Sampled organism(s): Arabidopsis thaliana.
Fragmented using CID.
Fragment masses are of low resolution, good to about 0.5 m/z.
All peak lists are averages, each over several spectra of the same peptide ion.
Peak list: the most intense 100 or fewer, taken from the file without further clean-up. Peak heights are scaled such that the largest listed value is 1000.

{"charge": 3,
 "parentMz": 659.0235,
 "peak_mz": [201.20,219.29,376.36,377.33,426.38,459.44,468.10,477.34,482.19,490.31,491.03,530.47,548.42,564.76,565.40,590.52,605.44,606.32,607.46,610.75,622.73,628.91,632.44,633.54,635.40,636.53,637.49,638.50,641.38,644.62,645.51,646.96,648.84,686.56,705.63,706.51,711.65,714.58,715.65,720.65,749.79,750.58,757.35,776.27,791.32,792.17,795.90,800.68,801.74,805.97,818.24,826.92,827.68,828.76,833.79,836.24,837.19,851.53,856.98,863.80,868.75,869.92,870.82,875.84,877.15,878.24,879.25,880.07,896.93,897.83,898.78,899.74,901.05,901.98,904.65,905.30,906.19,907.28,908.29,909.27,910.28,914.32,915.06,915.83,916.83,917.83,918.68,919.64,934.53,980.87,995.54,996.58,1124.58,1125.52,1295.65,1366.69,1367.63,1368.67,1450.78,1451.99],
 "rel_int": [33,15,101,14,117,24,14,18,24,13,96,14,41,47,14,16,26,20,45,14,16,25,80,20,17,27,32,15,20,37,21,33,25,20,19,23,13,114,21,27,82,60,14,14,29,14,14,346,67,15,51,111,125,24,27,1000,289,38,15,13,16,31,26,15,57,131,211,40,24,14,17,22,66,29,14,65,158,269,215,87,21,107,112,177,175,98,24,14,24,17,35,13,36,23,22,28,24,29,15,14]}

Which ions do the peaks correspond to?
b1+	376.36
b1+ 13C	377.33
y4++	426.38
y5++	491.03
b3+	548.42
b4+	605.44
y2+	607.46
b5+	706.51
y9++	714.58
y3+	720.65
y10++	749.79
y11++	800.68
y4+	851.53
b11++	901.05
b7+	995.54
b7+ 13C	996.58
b8+	1124.58
b8+ 13C	1125.52
b10+	1368.67

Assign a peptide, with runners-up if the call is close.
[iTRAQ8plex]-ATAGTC[Carbamidomethyl]EEMIK[iTRAQ8plex]R
Confidence: 99%

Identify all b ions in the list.
b1, b3, b4, b5, b7, b8, b10 and b11.

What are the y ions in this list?
y2, y3, y4, y5, y9, y10 and y11.